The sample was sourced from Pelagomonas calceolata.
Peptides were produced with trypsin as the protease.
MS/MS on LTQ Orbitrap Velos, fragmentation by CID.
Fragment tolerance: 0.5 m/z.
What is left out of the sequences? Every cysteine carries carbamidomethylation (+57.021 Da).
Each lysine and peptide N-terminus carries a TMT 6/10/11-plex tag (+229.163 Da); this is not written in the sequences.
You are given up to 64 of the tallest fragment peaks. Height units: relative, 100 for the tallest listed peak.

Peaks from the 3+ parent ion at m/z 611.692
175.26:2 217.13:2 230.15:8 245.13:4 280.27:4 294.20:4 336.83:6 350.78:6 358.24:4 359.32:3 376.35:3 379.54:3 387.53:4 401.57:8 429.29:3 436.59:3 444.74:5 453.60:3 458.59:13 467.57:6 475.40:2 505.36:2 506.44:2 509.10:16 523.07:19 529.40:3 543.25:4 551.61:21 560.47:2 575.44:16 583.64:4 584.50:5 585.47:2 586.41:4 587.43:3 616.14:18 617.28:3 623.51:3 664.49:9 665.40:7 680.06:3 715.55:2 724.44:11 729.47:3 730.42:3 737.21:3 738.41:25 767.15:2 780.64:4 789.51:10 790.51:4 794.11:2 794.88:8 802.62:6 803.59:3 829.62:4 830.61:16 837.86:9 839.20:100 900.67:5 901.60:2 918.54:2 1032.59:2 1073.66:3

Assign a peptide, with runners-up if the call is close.
KLTNEGEPFLAR
Assignment confidence: firm

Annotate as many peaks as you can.
* 175.26 = y1
* 506.44 = y4
* 789.51 = y7
* 918.54 = y8
* 1032.59 = y9
* 401.57 = b3^2+
* 458.59 = b4^2+
* 523.07 = b5^2+
* 551.61 = b6^2+
* 616.14 = b7^2+
* 664.49 = b8^2+
* 738.41 = b9^2+
* 790.51 = y7 iso1

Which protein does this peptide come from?
Uncharacterized protein (PECAL_3P09100, A0A8J2SFI4), residues 198 to 209.

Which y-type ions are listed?
y1, y4, y7, y8 and y9.

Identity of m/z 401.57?
That peak, m/z 401.57, is b3^2+: the first 3 residues (KLT), charge 2+.